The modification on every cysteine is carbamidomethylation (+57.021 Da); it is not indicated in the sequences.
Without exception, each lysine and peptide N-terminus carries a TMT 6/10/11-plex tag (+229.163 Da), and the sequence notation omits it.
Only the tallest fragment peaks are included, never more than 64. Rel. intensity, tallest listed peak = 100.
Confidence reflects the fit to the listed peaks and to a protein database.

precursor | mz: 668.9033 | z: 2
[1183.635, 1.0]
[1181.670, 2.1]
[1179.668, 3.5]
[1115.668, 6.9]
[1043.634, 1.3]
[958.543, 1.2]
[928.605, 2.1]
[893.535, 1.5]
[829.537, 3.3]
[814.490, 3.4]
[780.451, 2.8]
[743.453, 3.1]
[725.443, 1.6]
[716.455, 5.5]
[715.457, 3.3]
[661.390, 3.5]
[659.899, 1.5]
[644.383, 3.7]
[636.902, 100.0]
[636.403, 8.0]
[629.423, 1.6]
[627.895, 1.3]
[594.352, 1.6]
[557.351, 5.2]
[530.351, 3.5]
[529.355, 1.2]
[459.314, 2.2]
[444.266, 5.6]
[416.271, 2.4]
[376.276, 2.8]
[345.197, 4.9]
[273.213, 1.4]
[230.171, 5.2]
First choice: DVISVAM[Oxidation]K (prob. 99%)
Formula: C53[13C]8H107N11[15N]2O17S
Monoisotopic mass: 1335.7838 Da
Explained intensity: 85%
Bond coverage: 7 of 7
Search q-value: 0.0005
Protein match: Small ribosomal subunit protein uS4c (rps4, P48270)
Protein's organism: Chlamydomonas reinhardtii
Residues whose order the peaks leave open: none
Fragment annotation: tag ion (230.171); b1 (345.197); y1 (376.276); a2 (416.271); b2 (444.266); y2-CH4SO (459.314); a3 (529.355); y3-CH4SO (530.351); b3 (557.351); y3 (594.352); y4-CH4SO (629.423); p-CH4SO^2 (636.902); b4 (644.383); p-H2O^2 (659.899); a5 (715.457); y5-CH4SO (716.455); b5-H2O (725.443); b5 (743.453); y5 (780.451); b6 (814.490); y6-CH4SO (829.537); y6 (893.535); y7-CH4SO (928.605)

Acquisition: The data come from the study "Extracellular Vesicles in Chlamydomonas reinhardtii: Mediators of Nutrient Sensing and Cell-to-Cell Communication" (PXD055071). Source species: Chlamydomonas reinhardtii. Conditions of this sample: material: extracellular vesicles from culture medium. Proteolysis: trypsin. Run on Orbitrap Fusion, fragmented with HCD.